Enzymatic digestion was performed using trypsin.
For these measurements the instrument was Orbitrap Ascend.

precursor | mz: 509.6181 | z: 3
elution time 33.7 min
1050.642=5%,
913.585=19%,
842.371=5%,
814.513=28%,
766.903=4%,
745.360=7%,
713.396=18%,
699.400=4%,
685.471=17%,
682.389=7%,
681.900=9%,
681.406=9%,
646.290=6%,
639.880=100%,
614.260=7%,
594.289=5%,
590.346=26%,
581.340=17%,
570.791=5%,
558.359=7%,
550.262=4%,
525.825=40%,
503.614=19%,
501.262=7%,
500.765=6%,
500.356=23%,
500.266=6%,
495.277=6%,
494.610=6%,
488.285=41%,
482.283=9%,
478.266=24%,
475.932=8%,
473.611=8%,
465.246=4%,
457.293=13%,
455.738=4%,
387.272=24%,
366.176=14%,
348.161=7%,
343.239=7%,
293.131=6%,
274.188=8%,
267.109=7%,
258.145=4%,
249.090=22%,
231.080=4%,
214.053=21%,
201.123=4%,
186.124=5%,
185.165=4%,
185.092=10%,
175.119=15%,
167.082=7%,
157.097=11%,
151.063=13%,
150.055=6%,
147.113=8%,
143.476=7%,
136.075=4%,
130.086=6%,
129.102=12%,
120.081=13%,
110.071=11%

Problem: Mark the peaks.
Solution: 110.071 [immonium H], 175.119 [y1], 185.092 [b2-CH4SO], 231.080 [b2-H2O], 249.090 [b2], 267.109 [internal-EH], 274.188 [y2], 343.239 [y5++], 348.161 [b3], 366.176 [internal-VEH], 387.272 [y3], 457.293 [y7++], 465.246 [internal-VEHV], 475.932 [y11+++], 488.285 [precursor-CH4SO+++], 500.356 [y4], 503.614 [precursor-H2O+++], 525.825 [y8++], 550.262 [b5-CH4SO], 570.791 [b9++], 581.340 [y9-H2O++], 590.346 [y9++], 614.260 [b5], 639.880 [y10++], 685.471 [y5], 713.396 [y11++], 814.513 [y6], 842.371 [b7], 913.585 [y7], 1050.642 [y8]

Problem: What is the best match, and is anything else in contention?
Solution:
- TM[Oxidation]VEHVEK[Carbamidomethyl]ILVR (90%)